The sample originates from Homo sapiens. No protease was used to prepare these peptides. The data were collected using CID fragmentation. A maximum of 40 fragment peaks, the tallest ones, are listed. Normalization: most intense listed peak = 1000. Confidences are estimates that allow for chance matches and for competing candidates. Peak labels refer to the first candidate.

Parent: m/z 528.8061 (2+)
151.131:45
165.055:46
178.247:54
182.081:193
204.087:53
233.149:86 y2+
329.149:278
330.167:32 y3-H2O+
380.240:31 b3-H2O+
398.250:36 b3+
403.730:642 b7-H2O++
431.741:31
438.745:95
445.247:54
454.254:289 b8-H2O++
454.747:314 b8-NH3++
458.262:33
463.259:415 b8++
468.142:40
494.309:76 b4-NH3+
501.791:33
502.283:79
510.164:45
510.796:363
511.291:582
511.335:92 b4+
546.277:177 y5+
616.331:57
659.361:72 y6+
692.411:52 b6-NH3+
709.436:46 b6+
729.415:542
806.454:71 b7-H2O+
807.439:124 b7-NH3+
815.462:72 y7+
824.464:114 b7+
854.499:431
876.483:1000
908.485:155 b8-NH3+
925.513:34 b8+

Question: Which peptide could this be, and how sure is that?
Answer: QLRLPTDTL (confident, 99%)
Further peaks fit a co-eluting peptide: KTLDSALFY, 2+, precursor 529.28. Ions: 182.081 = y1+; 329.149 = y2+; 458.262 = b4+; 616.331 = b6+; 729.415 = b7+; 876.483 = b8+